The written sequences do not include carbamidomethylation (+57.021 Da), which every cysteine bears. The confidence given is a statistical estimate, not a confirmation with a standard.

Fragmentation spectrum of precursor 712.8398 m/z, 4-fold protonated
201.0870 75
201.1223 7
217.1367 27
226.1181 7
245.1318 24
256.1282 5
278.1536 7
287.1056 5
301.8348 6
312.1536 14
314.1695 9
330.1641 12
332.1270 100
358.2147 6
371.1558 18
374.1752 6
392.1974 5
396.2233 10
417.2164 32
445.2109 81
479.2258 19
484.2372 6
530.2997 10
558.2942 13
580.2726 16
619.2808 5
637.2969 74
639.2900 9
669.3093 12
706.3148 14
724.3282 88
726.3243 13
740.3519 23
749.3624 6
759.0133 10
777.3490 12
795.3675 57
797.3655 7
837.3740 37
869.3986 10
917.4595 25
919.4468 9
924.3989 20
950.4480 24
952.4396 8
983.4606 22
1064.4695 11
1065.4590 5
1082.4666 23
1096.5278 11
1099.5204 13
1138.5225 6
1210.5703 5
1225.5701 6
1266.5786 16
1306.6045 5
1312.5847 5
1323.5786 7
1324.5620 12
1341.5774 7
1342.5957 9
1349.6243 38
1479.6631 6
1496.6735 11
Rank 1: AEMIIPASDISEHISTAGTEASGTSNMK - 99%
Modified residues: none
Molecular formula: C117H194N32O46S2
Monoisotopic mass: 2847.3266 Da
Mass error: +1.2 ppm
Cleavages seen: 14 of 27
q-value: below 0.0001
From protein: Alpha-1,4 glucan phosphorylase (SMACR_09126, A0A8S8ZGG3)
Residues: 708-735
Organism: Sordaria macrospora
Order taken from the database: A1-E2, P6-I14, S15-A17, G18-T19, M27-K28
Peaks accounted for: y2 = 278.1536, y3 = 392.1974, y4 = 479.2258, y5 = 580.2726, y6 = 637.2969, y7 = 724.3282, y8 = 795.3675, y9 = 924.3989, y11 = 1082.4666, y14 = 1341.5774, b2 = 201.0870, b3 = 332.1270, b4 = 445.2109, b5 = 558.2942, y6-H2O = 619.2808, y7-H2O = 706.3148, y8-H2O = 777.3490, y11-H2O = 1064.4695, y11-NH3 = 1065.4590, y14-H2O = 1323.5786, y14-NH3 = 1324.5620, y19-NH3(2+) = 952.4396, b27-H2O(2+) = 1342.5957, a4 = 417.2164, a5 = 530.2997, int IS = 201.1223, int MI-CO = 217.1367, int MI = 245.1318, int PAS = 256.1282, int ISE-H2O = 312.1536, int ISE = 330.1641, int MII = 358.2147, int PASD = 371.1558, int EMI = 374.1752, int PASDI = 484.2372

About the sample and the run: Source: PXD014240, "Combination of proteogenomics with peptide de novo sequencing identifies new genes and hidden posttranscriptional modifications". The analysed material came from Sordaria macrospora. Recorded for this sample: strain: R19027 (wild type); genotype: wild type; genome: PRJNA391581; material: mycelium; time: 7 days; medium: BMM liquid medium; method: trypsin digestion, pH 8. Proteolysis: trypsin.